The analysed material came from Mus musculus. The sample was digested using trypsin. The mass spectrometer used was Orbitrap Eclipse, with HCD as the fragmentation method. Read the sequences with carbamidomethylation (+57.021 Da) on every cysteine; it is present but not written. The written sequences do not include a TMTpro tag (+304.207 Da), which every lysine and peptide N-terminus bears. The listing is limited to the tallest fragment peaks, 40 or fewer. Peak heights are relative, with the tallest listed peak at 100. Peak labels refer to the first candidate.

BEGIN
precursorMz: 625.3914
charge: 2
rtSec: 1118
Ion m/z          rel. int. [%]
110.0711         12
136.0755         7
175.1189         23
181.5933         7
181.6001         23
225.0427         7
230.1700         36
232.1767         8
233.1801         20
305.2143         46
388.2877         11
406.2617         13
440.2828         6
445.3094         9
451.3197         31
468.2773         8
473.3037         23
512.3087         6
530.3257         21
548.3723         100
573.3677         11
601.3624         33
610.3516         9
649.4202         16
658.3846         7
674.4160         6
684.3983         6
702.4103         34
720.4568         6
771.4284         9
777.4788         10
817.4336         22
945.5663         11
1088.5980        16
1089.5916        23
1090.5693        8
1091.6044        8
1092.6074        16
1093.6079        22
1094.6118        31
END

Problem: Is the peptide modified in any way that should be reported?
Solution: The answer is no.

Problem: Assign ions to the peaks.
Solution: 451.3197 [y1 +K]; 548.3723 [y2 +P]; 649.4202 [y3 +T]; 720.4568 [y4 +A]; 777.4788 [y5 +G]; 473.3037 [b2 +PA]; 530.3257 [b3 +G]; 601.3624 [b4 +A]; 702.4103 [b5 +T]; 684.3983 [b5-H2O]; 445.3094 [a2]; 573.3677 [a4]; 674.4160 [a5]; 305.2143 [intact tag]

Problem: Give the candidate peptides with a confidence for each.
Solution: PAGATPK
ID confidence: 99%

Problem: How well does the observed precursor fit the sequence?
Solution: Theory gives m/z 625.3916; the error is then -0.4 ppm.

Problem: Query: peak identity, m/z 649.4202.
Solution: m/z 649.4202 corresponds to y3, i.e. the last 3 residues (TPK), charge 1+.

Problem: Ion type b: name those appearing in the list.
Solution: b2, b3, b4 and b5.